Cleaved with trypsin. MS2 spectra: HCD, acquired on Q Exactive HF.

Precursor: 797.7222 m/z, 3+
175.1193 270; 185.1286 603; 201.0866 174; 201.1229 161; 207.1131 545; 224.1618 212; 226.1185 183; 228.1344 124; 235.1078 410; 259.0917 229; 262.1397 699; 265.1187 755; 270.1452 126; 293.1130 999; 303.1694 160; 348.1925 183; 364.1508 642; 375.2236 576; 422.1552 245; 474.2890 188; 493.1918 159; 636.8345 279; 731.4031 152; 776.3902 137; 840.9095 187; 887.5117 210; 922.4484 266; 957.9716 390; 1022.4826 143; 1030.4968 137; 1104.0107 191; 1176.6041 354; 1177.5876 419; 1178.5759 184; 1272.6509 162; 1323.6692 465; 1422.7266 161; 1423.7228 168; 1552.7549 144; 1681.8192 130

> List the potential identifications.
{"LAYEAYEEVFSSDRWAVLDK": "99%"}

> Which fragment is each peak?
185.1286 (b2), 201.0866 (internal EA), 207.1131 (internal AY-CO), 235.1078 (internal AY), 259.0917 (internal EE), 262.1397 (y2), 265.1187 (internal YE-CO), 293.1130 (internal YE), 348.1925 (b3), 364.1508 (internal AYE), 375.2236 (y3), 422.1552 (internal YEE), 474.2890 (y4), 493.1918 (internal EAYE), 731.4031 (y6), 776.3902 (y13²⁺), 840.9095 (y14²⁺), 887.5117 (y7), 922.4484 (y15²⁺), 957.9716 (y16²⁺), 1022.4826 (y17²⁺), 1104.0107 (y18²⁺), 1176.6041 (y10), 1323.6692 (y11), 1422.7266 (y12), 1423.7228 (y12 isotope)

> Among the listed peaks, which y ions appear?
y2, y3, y4, y6, y7, y10, y11, y12, y13, y14, y15, y16, y17 and y18.

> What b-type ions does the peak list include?
b2 and b3.

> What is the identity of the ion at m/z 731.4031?
The signal at m/z 731.4031 corresponds to y6, namely the last 6 residues (WAVLDK), charge 1+.

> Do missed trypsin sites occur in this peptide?
Missed after R14; count 1.